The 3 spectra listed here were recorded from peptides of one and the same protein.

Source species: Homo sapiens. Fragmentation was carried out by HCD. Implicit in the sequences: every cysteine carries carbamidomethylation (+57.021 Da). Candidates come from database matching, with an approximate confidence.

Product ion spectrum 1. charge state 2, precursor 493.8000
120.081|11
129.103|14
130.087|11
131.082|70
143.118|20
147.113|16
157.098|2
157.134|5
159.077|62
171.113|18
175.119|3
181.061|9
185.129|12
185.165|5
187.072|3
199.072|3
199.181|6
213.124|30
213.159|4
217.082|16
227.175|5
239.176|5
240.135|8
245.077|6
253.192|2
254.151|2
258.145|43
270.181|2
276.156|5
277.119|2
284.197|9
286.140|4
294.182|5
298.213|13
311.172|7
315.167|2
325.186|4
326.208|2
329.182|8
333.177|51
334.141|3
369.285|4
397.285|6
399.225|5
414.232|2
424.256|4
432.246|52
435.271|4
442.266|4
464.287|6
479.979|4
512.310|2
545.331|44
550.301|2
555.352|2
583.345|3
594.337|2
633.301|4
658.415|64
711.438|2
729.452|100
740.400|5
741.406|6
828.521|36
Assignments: 147.113 (y(1)); 276.156 (y(2)); 333.177 (y(3)); 432.246 (y(4)); 545.331 (y(5)); 658.415 (y(6)); 729.452 (y(7)); 828.521 (y(8)); 159.077 (b(2)); 258.145 (b(3)); 329.182 (b(4)); 442.266 (b(5)); 555.352 (b(6)); 711.438 (b(8)); 129.103 (y(1)-18); 130.087 (y(1)-17); 315.167 (y(3)-18); 414.232 (y(4)-18); 240.135 (b(3)-18); 311.172 (b(4)-18); 424.256 (b(5)-18); 131.082 (a(2)); 143.118 (internal AV-28); 157.098 (internal VG); 157.134 (internal AL-28); 171.113 (internal AV); 185.129 (internal AL); 185.165 (internal LV-28); 187.072 (internal GE); 199.181 (internal LL-28); 213.159 (internal LV); 227.175 (internal LL); 270.181 (internal LVG); 284.197 (internal VAL); 286.140 (internal VGE); 298.213 (internal ALL); 399.225 (internal LVGE)
ID: SAVALLVGEK
Posterior probability: 0.99
Other possibilities: none found

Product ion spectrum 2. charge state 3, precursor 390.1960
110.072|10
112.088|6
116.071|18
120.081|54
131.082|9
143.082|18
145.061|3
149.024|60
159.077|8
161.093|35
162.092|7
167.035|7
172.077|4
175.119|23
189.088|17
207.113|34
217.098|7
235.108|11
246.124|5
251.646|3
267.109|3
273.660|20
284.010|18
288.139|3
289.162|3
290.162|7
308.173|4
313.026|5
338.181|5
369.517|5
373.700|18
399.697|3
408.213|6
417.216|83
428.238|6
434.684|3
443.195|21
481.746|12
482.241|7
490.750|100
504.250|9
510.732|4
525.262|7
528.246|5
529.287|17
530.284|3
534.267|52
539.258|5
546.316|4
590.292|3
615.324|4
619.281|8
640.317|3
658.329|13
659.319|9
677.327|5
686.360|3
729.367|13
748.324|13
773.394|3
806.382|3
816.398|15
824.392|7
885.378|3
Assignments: 175.119 (y(1)); 546.316 (y(4)); 273.660 (y(4)^2+); 338.181 (y(5)^2+); 373.700 (y(6)^2+); 417.216 (y(7)^2+); 490.750 (y(8)^2+); 534.267 (y(9)^2+); 189.088 (b(2)); 428.238 (y(3)-17); 529.287 (y(4)-17); 658.329 (y(5)-17); 729.367 (y(6)-17); 816.398 (y(7)-17); 408.213 (y(7)-18^2+); 481.746 (y(8)-18^2+); 482.241 (y(8)-17^2+); 525.262 (y(9)-18^2+); 161.093 (a(2)); 131.082 (internal SA-28); 159.077 (internal SA); 207.113 (internal SF-28); 217.098 (internal SF-18); 235.108 (internal SF); 112.088 (R-17 immonium); 120.081 (F immonium)
ID: TSFSAETNRR
Posterior probability: 0.99
Other possibilities: none found

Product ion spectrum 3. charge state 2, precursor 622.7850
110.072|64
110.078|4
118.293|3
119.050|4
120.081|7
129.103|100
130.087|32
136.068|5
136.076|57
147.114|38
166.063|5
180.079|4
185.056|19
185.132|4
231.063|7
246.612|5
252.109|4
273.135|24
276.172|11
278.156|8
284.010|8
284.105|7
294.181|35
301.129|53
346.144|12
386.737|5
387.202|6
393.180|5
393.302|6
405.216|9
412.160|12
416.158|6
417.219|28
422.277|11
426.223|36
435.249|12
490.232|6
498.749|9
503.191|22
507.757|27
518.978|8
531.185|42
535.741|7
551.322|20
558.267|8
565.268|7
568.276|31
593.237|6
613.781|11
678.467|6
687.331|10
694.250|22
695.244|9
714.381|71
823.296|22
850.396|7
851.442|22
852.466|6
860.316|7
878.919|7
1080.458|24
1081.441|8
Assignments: 147.114 (y(1)); 294.181 (y(2)); 422.277 (y(3)); 551.322 (y(4)); 714.381 (y(5)); 851.442 (y(6)); 426.223 (y(6)^2+); 507.757 (y(7)^2+); 565.268 (y(8)^2+); 231.063 (b(2)); 531.185 (b(4)); 694.250 (b(5)); 823.296 (b(6)); 129.103 (y(1)-18); 130.087 (y(1)-17); 276.172 (y(2)-18); 417.219 (y(6)-18^2+); 498.749 (y(7)-18^2+); 1080.458 (b(8)-18); 1081.441 (b(8)-17); 503.191 (a(4)); 613.781 (p-18^2+); 273.135 (internal YH-28); 301.129 (internal YH); 387.202 (internal EKF-18); 405.216 (internal EKF); 416.158 (internal DYH); 558.267 (internal HYEK); 568.276 (internal YEKF); 593.237 (internal YHYE); 110.072 (H immonium); 120.081 (F immonium); 136.076 (Y immonium)
ID: DDYHYEKFK
Posterior probability: 0.99
Other possibilities: none found

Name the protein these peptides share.
Splicing factor C9orf78 (C9orf78, Q9NZ63).

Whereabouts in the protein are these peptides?
SAVALLVGEK (48-57), TSFSAETNRR (100-109), DDYHYEKFK (275-283).

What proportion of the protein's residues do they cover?
The coverage comes to 29 of 289 residues, or 10%.